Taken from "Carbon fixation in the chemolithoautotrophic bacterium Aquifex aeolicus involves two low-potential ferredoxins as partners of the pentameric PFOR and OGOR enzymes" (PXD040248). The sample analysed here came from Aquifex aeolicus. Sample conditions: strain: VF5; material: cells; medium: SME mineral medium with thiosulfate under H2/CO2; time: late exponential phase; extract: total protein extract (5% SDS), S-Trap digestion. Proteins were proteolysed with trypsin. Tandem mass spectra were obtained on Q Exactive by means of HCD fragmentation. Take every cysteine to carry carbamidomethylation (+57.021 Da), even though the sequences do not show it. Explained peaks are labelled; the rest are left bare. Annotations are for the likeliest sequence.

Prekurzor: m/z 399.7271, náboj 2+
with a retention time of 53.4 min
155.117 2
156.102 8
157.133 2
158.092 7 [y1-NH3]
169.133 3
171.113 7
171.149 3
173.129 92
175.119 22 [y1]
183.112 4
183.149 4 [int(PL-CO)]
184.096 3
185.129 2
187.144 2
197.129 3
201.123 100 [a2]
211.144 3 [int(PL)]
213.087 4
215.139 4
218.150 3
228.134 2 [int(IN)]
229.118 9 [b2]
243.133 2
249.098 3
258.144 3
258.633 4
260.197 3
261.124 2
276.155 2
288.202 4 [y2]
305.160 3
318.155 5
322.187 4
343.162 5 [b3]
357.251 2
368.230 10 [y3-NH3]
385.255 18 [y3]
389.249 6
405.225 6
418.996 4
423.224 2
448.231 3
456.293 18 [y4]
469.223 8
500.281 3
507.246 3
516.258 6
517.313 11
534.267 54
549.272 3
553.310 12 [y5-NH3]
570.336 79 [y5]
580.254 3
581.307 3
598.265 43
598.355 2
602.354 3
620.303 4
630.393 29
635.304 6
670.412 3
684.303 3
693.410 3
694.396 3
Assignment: DINAPLR
P(correct): 99%
Modifications: none
Calculated mass: 797.4396 Da
Bond coverage: 5 of 6
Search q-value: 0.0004
Species: Aquifex aeolicus
Order not shown by the fragments: D1-I2